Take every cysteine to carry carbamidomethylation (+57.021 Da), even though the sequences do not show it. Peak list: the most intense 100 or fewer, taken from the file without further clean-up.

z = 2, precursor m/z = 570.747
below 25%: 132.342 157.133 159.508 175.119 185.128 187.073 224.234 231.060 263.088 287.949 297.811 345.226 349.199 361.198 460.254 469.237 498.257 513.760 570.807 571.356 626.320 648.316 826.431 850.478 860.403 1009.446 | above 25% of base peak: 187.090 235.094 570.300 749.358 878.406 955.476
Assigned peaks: 175.12 y1 +R, 345.23 y3 +VA, 460.25 y4 +N[+0.9840], 648.32 y6 +GM, 749.36 y7 +T, 878.41 y8 +E, 1009.45 y9 +M, 263.09 b2 +MM, 860.40 y8-H2O, 235.09 a2
Peptide call: MMETGMN[+0.9840]VAR
Est. probability: 99%
Molecular formula: C44H77N13O16S3
Share of listed intensity explained: 54%
Backbone bonds with an ion: 7 of 9
Residues the ladder does not order: G5-M6, V8-A9

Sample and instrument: Species listed for the study: Spodoptera frugiperda and Trichoplusia ni. The sample: strain: High Five; material: cells; extract: tryptic peptides, high pH reversed-phase prefractionated; method: MaxQuant Andromeda peak list, HCD FTMS. The peptides come from proteins digested with trypsin. The software merged each recognised isotope cluster into one peak at charge 1.